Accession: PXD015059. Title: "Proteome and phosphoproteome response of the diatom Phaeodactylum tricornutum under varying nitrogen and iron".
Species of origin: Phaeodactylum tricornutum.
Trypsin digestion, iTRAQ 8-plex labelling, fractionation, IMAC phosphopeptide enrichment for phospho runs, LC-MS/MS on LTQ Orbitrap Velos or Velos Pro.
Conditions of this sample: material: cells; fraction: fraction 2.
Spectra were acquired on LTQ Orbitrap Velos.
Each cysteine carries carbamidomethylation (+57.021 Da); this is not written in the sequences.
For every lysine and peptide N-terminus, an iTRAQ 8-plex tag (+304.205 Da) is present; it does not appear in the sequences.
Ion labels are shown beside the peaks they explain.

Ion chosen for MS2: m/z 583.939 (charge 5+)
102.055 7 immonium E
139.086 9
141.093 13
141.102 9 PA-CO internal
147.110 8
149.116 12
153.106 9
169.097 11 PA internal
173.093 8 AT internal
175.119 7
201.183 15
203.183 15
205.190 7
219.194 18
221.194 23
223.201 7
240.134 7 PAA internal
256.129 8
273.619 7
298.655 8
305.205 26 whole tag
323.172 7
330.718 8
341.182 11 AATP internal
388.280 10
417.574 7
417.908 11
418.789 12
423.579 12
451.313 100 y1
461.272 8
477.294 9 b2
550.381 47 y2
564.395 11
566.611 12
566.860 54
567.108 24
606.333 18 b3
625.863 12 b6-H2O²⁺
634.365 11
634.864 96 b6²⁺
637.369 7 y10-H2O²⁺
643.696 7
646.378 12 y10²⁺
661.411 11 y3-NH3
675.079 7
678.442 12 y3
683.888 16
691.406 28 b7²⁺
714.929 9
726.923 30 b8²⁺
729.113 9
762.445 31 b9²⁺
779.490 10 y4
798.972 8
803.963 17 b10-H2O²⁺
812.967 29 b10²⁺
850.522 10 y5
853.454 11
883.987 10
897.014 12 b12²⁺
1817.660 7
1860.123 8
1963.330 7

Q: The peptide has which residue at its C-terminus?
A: Lysine [K].

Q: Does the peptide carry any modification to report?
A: Negative.

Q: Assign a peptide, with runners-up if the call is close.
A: TAETEKIAATPAATTATQVK
Confidence in the match: secure

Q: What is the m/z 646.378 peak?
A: The m/z 646.378 peak is y10²⁺, meaning the last 10 residues (PAATTATQVK), charge 2+.

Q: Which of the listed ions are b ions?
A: b2, b3, b6, b7, b8, b9, b10 and b12.

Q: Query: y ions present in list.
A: y1, y2, y3, y4, y5 and y10.